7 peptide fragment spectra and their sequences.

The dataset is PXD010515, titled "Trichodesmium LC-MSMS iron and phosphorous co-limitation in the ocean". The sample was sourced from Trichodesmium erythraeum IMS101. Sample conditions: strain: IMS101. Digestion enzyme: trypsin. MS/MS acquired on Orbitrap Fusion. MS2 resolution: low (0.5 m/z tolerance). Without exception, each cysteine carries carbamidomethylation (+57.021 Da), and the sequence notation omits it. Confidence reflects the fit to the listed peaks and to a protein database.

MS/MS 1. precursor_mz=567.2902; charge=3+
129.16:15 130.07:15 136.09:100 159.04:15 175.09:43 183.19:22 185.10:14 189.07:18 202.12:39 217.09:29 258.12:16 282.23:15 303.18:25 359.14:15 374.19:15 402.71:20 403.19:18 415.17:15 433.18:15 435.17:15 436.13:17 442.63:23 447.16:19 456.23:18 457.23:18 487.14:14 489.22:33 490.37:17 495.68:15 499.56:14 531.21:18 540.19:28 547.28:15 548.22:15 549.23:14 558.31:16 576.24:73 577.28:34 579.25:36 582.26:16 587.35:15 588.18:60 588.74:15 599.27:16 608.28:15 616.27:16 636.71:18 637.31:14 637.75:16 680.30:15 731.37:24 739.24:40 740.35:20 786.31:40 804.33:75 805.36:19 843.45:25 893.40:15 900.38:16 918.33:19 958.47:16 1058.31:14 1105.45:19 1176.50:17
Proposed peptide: SNIPIAFSGGYHPSPR
Reliability: 90%
Annotated peaks:
| m/z | ion |
|---|---|
| 136.09 | imm. Y |
| 175.09 | y1 |
| 185.10 | b2-17 |
| 202.12 | b2 |
| 359.14 | y3 |
| 456.23 | y4 |
| 576.24 | y5-17 |
| 577.28 | y5-17 M+1 |
| 579.25 | b6-17 or y11-18(2+) |
| 588.18 | y11(2+) |

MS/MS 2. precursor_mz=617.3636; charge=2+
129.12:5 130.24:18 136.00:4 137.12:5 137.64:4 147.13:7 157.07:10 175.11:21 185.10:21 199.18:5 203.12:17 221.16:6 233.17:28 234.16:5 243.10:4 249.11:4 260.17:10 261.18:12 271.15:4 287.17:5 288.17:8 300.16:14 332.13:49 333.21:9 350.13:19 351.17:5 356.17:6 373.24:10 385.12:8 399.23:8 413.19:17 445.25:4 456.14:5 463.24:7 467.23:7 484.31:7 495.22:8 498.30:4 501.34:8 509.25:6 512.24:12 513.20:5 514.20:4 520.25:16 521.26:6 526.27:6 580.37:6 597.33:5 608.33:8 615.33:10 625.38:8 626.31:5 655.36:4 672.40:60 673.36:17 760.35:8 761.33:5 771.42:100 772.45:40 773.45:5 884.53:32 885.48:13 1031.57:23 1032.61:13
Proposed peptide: TTFIVGNQLLK
Reliability: 99%
Annotated peaks:
| m/z | ion |
|---|---|
| 129.12 | y1-18 |
| 147.13 | y1 |
| 175.11 | a2 |
| 185.10 | b2-18 |
| 203.12 | b2 |
| 243.10 | y2-17 |
| 260.17 | y2 |
| 332.13 | b3-18 |
| 350.13 | b3 |
| 351.17 | b3 M+1 |
| 356.17 | y3-17 |
| 373.24 | y3 |
| 445.25 | b4-18 |
| 463.24 | b4 |
| 484.31 | y4-17 |
| 501.34 | y4 |
| 597.33 | y5-18 |
| 608.33 | prec-18(2+) |
| 615.33 | y5 |
| 655.36 | y6-17 |
| 672.40 | y6 |
| 673.36 | y6 M+1 |
| 771.42 | y7 |
| 772.45 | y7 M+1 |
| 884.53 | y8 |
| 885.48 | y8 M+1 |
| 1031.57 | y9 |
| 1032.61 | y9 M+1 |

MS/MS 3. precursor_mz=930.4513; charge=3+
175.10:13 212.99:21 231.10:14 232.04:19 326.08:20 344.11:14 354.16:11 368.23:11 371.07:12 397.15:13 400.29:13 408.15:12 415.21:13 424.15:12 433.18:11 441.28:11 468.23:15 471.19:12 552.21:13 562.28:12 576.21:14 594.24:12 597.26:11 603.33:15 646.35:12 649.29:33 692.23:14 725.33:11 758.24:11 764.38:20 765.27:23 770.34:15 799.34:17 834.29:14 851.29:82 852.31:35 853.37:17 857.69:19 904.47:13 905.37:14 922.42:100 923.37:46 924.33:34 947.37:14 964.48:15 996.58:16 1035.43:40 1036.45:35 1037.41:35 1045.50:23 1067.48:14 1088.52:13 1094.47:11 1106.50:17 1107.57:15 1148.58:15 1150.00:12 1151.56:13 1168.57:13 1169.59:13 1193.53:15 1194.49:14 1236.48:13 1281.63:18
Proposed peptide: ETIAAEDILHDLGAFSAIASDSQAMGR
Reliability: 99%
Annotated peaks:
| m/z | ion |
|---|---|
| 175.10 | y1 |
| 212.99 | b2-18 |
| 231.10 | b2 |
| 232.04 | y2 |
| 326.08 | b3-18 |
| 344.11 | b3 |
| 397.15 | b4-18 |
| 415.21 | b4 |
| 468.23 | b5-18 |
| 562.28 | y5 |
| 597.26 | b6-18 or y12(2+) |
| 649.29 | y6 |
| 725.33 | b14(2+) |
| 764.38 | y7 |
| 799.34 | b15(2+) |
| 834.29 | y8-17 |
| 851.29 | y8 |
| 852.31 | y8 M+1 |
| 905.37 | y9-17 |
| 922.42 | y9 |
| 923.37 | y9 M+1 |
| 1035.43 | y10 |
| 1088.52 | y11-18 or y21(2+) |
| 1106.50 | y11 |
| 1107.57 | y11 M+1 |
| 1193.53 | y12 |
| 1194.49 | y12 M+1 |

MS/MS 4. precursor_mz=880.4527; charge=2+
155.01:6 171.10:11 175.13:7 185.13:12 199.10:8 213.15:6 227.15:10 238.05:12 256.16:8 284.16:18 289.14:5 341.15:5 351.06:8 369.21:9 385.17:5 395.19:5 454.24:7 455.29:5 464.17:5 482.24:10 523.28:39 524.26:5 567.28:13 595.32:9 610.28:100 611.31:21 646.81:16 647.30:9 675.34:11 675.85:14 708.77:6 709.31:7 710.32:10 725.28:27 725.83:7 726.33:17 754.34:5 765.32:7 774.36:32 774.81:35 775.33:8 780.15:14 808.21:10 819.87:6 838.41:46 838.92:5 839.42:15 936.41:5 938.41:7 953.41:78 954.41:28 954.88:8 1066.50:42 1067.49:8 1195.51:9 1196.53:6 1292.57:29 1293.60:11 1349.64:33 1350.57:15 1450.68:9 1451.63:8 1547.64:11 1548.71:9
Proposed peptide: IVPTGPEIDLDSPHNR
Reliability: 99%
Annotated peaks:
| m/z | ion |
|---|---|
| 175.13 | y1 |
| 185.13 | a2 |
| 213.15 | b2 |
| 289.14 | y2 |
| 523.28 | y4 |
| 524.26 | y4 M+1 |
| 610.28 | y5 |
| 611.31 | y5 M+1 |
| 646.81 | y11(2+) |
| 675.34 | y12(2+) |
| 725.28 | y6 |
| 725.83 | y13(2+) |
| 765.32 | y14-18(2+) |
| 774.81 | y14(2+) |
| 838.41 | y7 |
| 936.41 | y8-17 |
| 953.41 | y8 |
| 954.41 | y8 M+1 |
| 1066.50 | y9 |
| 1067.49 | y9 M+1 |
| 1195.51 | y10 |
| 1196.53 | y10 M+1 |
| 1292.57 | y11 |
| 1293.60 | y11 M+1 |
| 1349.64 | y12 |
| 1350.57 | y12 M+1 |
| 1450.68 | y13 |
| 1451.63 | y13 M+1 |
| 1547.64 | y14 |
| 1548.71 | y14 M+1 |

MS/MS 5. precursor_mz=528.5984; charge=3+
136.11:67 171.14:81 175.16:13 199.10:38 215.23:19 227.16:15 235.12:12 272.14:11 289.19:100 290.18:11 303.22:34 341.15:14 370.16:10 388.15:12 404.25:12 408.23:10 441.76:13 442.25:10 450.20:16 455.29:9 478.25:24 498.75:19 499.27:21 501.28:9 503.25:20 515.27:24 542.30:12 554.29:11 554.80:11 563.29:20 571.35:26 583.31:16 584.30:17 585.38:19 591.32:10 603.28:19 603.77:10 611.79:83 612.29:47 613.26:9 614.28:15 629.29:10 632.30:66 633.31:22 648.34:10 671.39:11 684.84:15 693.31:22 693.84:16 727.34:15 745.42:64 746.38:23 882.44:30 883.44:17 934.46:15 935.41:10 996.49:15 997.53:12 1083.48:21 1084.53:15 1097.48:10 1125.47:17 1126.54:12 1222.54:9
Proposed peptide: VVYPENHIEVDNR
Reliability: 99%
Annotated peaks:
| m/z | ion |
|---|---|
| 136.11 | imm. Y |
| 171.14 | a2 |
| 175.16 | y1 |
| 199.10 | b2 |
| 272.14 | y2-17 |
| 289.19 | y2 |
| 404.25 | y3 |
| 441.76 | y7(2+) |
| 498.75 | y8(2+) |
| 503.25 | y4 |
| 563.29 | y9(2+) |
| 611.79 | y10(2+) |
| 614.28 | y5-18 |
| 632.30 | y5 |
| 633.31 | y5 M+1 |
| 648.34 | b11(2+) |
| 693.31 | y11(2+) |
| 727.34 | y6-18 |
| 745.42 | y6 |
| 746.38 | y6 M+1 |
| 882.44 | y7 |
| 883.44 | y7 M+1 |
| 934.46 | b8-18 |
| 935.41 | b8-18 M+1 |
| 996.49 | y8 |
| 1125.47 | y9 |
| 1126.54 | y9 M+1 |
| 1222.54 | y10 |

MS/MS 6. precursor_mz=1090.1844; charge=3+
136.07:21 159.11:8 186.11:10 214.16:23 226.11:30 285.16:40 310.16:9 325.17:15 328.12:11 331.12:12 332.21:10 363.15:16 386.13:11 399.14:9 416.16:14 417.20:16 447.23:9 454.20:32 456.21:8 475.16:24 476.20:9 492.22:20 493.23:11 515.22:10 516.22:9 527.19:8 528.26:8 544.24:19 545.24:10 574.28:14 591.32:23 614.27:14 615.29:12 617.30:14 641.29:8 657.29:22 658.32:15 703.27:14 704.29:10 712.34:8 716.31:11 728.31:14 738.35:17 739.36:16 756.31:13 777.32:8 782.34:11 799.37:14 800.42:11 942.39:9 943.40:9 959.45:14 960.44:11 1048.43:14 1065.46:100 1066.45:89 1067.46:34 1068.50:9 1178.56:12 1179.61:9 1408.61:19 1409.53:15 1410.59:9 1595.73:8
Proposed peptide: NVAMQIAACPQVEYVSVDDIPTEFVESEK
Reliability: 99%
Annotated peaks:
| m/z | ion |
|---|---|
| 136.07 | imm. Y |
| 186.11 | a2 |
| 214.16 | b2 |
| 285.16 | b3 |
| 363.15 | y3 |
| 399.14 | b4-17 |
| 416.16 | b4 |
| 475.16 | y4-17 |
| 476.20 | y4-17 M+1 |
| 492.22 | y4 |
| 527.19 | b5-17 |
| 544.24 | b5 |
| 574.28 | y5-17 |
| 591.32 | y5 |
| 657.29 | b6 |
| 728.31 | b7 |
| 738.35 | y6 |
| 782.34 | b8-17 |
| 799.37 | b8 |
| 942.39 | b9-17 |
| 959.45 | b9 |
| 960.44 | b9 M+1 |
| 1048.43 | y9-17 |
| 1065.46 | y9 |
| 1178.56 | y10 |
| 1179.61 | y10 M+1 |
| 1408.61 | y12 |
| 1409.53 | y12 M+1 |

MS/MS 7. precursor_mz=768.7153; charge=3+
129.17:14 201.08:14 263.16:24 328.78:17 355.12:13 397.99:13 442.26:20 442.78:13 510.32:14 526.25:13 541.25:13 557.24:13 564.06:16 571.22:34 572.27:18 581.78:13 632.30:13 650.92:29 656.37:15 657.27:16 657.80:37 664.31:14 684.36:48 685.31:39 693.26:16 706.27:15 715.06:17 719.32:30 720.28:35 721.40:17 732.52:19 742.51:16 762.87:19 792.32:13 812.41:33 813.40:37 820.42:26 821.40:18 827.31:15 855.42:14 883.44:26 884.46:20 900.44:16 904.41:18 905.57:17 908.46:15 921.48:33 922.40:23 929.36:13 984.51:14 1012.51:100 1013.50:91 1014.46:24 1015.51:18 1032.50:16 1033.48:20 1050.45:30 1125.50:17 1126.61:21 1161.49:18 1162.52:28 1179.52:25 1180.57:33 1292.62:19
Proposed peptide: DRELGIQAEIEETTSNKQDK
Reliability: 99%
Annotated peaks:
| m/z | ion |
|---|---|
| 201.08 | b3(2+) |
| 442.26 | b8(2+) |
| 541.25 | y14(3+) |
| 571.22 | b5 |
| 632.30 | y5 |
| 656.37 | a6 |
| 684.36 | b6 |
| 719.32 | y6 |
| 720.28 | b19(3+) |
| 762.87 | prec-18(3+) |
| 812.41 | b7 |
| 820.42 | y7 |
| 855.42 | a8 |
| 883.44 | b8 |
| 904.41 | y8-17 |
| 921.48 | y8 |
| 922.40 | y8 M+1 |
| 984.51 | a9 |
| 1012.51 | b9 |
| 1032.50 | y9-18 |
| 1033.48 | y9-17 |
| 1050.45 | y9 |
| 1125.50 | b10 |
| 1161.49 | y10-18 |
| 1162.52 | y10-17 |
| 1179.52 | y10 |
| 1292.62 | y11 |